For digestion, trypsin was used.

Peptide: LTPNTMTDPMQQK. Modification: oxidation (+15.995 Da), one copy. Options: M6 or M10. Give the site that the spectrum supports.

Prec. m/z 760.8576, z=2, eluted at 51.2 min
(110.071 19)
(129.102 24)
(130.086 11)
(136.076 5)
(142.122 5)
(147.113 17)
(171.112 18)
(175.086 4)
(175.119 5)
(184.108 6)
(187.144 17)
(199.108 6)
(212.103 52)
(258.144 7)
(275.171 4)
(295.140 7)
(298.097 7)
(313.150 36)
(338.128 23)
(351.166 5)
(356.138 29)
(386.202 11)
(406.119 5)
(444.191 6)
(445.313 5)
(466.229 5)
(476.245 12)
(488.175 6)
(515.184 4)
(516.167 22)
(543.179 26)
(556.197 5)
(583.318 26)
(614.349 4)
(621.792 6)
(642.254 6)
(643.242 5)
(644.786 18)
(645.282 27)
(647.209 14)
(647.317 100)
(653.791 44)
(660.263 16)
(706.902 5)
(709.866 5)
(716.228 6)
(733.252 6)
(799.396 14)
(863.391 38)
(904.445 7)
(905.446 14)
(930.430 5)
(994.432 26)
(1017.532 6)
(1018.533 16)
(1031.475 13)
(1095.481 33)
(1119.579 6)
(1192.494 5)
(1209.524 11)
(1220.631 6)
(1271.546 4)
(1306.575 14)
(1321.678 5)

Looking at y5 at 647.317 and y7 at 863.391, the match is with M10, not with M6. The modification resides on M10; written in full, LTPNTMTDPM(+15.99)QQK.

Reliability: 0.99
Annotated peaks: 147.11 = y1; 275.17 = y2; 647.32 = y5; 863.39 = y7; 994.43 = y8; 1095.48 = y9; 1209.52 = y10; 1306.58 = y11; 653.79 = y11^2; 129.10 = y1-H2O; 130.09 = y1-NH3; 258.14 = y2-NH3; 386.20 = y3-NH3; 583.32 = y5-CH4SO; 799.40 = y7-CH4SO; 930.43 = y8-CH4SO; 1031.48 = y9-CH4SO; 1192.49 = y10-NH3; 621.79 = y11-CH4SO^2; 644.79 = y11-H2O^2; 645.28 = y11-NH3^2; 187.14 = a2; 171.11 = int TP-CO; 184.11 = int PN-CO; 199.11 = int TP; 212.10 = int PN; 295.14 = int TPN-H2O; 313.15 = int TPN; 444.19 = int PNTM; 660.26 = int PNTMTD